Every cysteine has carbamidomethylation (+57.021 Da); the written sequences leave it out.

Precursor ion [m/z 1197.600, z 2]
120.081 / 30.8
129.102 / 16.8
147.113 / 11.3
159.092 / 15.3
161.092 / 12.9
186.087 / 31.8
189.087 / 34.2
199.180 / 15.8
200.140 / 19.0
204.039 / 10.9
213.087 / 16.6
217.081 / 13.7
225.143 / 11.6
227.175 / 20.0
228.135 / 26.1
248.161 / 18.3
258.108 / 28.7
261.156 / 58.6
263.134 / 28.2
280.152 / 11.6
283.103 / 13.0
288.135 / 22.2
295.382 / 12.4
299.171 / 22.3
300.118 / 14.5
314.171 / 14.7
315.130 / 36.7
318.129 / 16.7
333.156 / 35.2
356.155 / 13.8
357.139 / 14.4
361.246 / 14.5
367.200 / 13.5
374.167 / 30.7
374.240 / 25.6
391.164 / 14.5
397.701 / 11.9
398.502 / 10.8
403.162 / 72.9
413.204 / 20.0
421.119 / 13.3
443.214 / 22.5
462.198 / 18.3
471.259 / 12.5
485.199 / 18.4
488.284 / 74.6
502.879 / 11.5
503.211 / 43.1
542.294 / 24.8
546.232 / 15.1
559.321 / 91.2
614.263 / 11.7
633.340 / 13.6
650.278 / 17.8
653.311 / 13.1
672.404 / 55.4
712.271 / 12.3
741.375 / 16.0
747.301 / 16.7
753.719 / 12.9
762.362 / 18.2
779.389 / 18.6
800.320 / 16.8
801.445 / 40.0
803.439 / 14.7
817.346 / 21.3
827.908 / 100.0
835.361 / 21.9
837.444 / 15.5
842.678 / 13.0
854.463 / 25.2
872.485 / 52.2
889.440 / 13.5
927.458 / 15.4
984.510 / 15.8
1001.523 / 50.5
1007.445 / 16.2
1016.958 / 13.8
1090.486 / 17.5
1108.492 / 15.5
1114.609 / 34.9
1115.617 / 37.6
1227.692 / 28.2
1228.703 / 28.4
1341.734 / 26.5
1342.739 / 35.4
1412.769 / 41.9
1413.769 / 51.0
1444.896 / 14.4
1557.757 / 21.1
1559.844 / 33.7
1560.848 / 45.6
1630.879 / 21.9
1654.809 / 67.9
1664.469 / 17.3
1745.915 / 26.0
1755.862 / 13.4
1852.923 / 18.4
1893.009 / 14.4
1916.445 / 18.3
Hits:
1. TSGQEFNAFANLLEAEIANLNK, 0.99
Molecular formula: C105H164N28O36
Backbone bonds with an ion: 19 of 21
Measured neutral mass: 2393.185 Da
Termini: one end was not made by the enzyme
Order taken from the database: T1-S2, G3-Q4
Annotation: 120.081 imm(F), 129.102 y1-H2O, 147.113 y1, 161.092 a2, 186.087 int(GQ), 189.087 b2, 199.180 int(LL-CO), 200.140 int(NL-CO), 227.175 int(LL), 228.135 int(NL), 258.108 int(QE), 261.156 y2, 299.171 int(ANL), 314.171 int(LEA), 315.130 int(GQE), 333.156 int(FNA), 356.155 b4-H2O, 357.139 b4-NH3, 374.167 b4, 374.240 y3, 391.164 int(EFN), 443.214 int(LEAE), 462.198 int(GQEF), 471.259 y4-NH3, 485.199 b5-H2O, 488.284 y4, 503.211 b5, 542.294 y5-NH3, 559.321 y5, 650.278 b6, 672.404 y6, 747.301 b7-NH3, 801.445 y7, 817.346 b8-H2O, 835.361 b8, 872.485 y8, 984.510 y9-NH3, 1001.523 y9, 1114.609 y10, 1115.617 y10 M+1, 1227.692 y11, 1228.703 y11 M+1, 1341.734 y12, 1342.739 y12 M+1, 1412.769 y13, 1413.769 y13 M+1, 1559.844 y14, 1560.848 y14 M+1, 1630.879 y15

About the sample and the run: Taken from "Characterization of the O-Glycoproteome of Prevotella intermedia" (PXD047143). Species sampled: Prevotella intermedia ATCC 25611 = DSM 20706. Proteins were proteolysed with trypsin. Instrument used: Orbitrap Fusion Lumos.